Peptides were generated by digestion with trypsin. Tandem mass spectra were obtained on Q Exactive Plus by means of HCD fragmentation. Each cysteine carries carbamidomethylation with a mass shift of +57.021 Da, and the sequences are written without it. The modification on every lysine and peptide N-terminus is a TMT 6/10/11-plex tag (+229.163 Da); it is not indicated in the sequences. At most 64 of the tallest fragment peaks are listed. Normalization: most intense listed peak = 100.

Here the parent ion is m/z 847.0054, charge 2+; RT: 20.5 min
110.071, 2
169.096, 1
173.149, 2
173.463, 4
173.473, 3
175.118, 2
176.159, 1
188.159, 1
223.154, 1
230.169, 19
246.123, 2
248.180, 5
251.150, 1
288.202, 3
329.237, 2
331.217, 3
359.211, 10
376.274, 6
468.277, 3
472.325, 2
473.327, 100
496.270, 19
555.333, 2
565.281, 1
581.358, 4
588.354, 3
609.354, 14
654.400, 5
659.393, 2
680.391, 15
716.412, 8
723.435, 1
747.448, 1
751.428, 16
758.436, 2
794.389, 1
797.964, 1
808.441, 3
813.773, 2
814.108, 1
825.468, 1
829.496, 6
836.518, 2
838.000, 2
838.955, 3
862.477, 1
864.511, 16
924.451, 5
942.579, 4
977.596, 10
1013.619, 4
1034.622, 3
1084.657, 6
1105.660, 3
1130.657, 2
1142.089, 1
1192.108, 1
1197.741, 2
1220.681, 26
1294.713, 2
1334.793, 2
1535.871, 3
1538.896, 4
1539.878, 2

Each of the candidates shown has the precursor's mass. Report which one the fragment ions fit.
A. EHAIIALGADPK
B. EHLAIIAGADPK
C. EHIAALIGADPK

Answer: C

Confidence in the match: 99%
Peak labels: 376.27 (y(1)), 473.33 (y(2)), 588.35 (y(3)), 659.39 (y(4)), 716.41 (y(5)), 829.50 (y(6)), 942.58 (y(7)), 1013.62 (y(8)), 1084.66 (y(9)), 1197.74 (y(10)), 1334.79 (y(11)), 359.21 (b(1)), 496.27 (b(2)), 609.35 (b(3)), 680.39 (b(4)), 751.43 (b(5)), 864.51 (b(6)), 977.60 (b(7)), 1034.62 (b(8)), 1105.66 (b(9)), 1220.68 (b(10)), 331.22 (a(1)), 468.28 (a(2)), 581.36 (a(3)), 723.44 (a(5)), 836.52 (a(6)), 838.00 (parent-H2O²⁺), 223.15 (int HI-CO), 251.15 (int HI), 110.07 (imm(H)), 230.17 (cleaved tag)